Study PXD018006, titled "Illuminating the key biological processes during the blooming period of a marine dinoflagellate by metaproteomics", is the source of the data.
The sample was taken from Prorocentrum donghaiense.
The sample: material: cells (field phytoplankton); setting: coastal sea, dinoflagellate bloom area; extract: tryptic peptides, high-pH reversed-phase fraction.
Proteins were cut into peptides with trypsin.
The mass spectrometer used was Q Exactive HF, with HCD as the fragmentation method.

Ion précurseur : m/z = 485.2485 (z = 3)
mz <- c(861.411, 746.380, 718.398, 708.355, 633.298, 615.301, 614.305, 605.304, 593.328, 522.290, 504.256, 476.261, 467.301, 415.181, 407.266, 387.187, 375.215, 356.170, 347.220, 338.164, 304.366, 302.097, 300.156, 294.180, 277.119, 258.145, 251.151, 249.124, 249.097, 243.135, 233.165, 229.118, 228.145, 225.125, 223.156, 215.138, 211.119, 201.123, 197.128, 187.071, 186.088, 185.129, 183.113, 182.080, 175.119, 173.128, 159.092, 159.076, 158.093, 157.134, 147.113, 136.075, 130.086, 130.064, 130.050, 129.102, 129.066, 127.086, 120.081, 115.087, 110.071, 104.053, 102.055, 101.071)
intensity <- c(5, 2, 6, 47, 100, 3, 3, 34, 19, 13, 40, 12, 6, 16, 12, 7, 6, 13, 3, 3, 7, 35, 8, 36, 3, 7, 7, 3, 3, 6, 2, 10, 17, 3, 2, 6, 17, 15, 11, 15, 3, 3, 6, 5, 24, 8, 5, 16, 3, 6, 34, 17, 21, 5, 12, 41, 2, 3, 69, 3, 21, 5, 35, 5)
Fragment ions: 147.113 y1 +K, 294.180 y2 +F, 407.266 y3 +L, 522.290 y4 +D, 593.328 y5 +A, 708.355 y6 +N[Deamidated], 228.145 b2 +AR, 375.215 b3 +F, 504.256 b4 +E, 633.298 b5 +E, 746.380 b6 +I, 861.411 b7 +N[Deamidated], 129.102 y1-18, 130.086 y1-17, 211.119 b2-17, 347.220 a3, 476.261 a4, 605.304 a5, 159.076 int N[Deamidated]A-28, 187.071 int N[Deamidated]A, 201.123 int IN[Deamidated]-28, 215.138 int EI-28, 225.125 int EI-18, 229.118 int IN[Deamidated], 243.135 int EI, 249.124 int FE-28, 277.119 int FE, 300.156 int IN[Deamidated]A, 302.097 int N[Deamidated]AD, 415.181 int IN[Deamidated]AD, 102.055 E immonium, 120.081 F immonium
Candidate: ARFEEIN[Deamidated]ADLFK (near certain, 99%)
PTMs: deamidation on N7 | Molecular formula: C66H100N16O21 | Calculated monoisotopic mass: 1452.7249 Da | Intensity explained: 76% | Backbone bonds with an ion: 10 of 11 | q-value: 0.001